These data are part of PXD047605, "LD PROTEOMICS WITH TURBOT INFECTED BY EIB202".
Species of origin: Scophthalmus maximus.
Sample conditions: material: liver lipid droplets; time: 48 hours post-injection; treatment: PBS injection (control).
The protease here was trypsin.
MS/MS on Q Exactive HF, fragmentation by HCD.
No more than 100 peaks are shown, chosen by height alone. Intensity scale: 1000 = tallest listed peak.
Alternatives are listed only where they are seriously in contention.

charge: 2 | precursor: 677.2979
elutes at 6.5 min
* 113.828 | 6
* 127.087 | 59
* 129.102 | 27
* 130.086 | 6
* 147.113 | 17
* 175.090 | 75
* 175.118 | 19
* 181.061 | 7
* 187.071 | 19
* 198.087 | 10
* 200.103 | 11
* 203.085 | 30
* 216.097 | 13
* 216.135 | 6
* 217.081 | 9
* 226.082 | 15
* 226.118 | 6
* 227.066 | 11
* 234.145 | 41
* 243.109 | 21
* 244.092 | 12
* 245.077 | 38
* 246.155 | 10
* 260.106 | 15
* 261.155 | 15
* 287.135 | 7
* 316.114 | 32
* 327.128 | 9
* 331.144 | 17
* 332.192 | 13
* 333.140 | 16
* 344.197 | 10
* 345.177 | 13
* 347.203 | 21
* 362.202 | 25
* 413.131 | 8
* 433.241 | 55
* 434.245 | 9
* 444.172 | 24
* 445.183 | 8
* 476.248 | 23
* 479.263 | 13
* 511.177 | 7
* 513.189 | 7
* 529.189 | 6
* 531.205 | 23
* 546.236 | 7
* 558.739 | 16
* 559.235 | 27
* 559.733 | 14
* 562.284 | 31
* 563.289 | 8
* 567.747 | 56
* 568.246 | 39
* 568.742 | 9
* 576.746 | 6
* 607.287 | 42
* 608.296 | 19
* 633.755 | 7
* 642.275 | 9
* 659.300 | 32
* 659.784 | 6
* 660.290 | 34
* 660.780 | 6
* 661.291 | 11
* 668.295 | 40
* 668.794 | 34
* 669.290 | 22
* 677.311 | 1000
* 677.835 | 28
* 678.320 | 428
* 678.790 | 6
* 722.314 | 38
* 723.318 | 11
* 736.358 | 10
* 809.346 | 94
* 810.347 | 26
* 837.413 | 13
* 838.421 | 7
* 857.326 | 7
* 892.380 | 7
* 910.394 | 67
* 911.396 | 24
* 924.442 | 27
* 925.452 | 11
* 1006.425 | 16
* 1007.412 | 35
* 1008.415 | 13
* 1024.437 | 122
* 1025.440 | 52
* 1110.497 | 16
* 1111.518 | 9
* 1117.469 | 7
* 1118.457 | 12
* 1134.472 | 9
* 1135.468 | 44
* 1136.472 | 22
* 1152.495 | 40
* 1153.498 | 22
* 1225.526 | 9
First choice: QDGESTQEFANK
Confidence in the match: very likely
Modified residues: none
Chemical formula: C55H84N16O24
Precursor error: -2.4 ppm
Explained intensity: 10%
Backbone bonds with an ion: 9 of 11
Measured neutral mass: 1352.581 Da
Residues the ladder does not order: G3-E4, Q7-E8
Matched peaks: 147.113: y1 +K | 261.155: y2 +N | 332.192: y3 +A | 479.263: y4 +F | 736.358: y6 +QE | 837.413: y7 +T | 924.442: y8 +S | 1110.497: y10 +GE | 1225.526: y11 +D | 244.092: b2 +QD | 129.102: y1-H2O | 130.086: y1-NH3 | 226.082: b2-H2O | 227.066: b2-NH3 | 413.131: b4-NH3 | 857.326: b8-H2O | 216.097: a2 | 668.295: p-H2O^2+ | 668.794: p-H2O^2+ 13C | 669.290: p-H2O^2+ 13C2 | 838.421: y7 13C | 925.452: y8 13C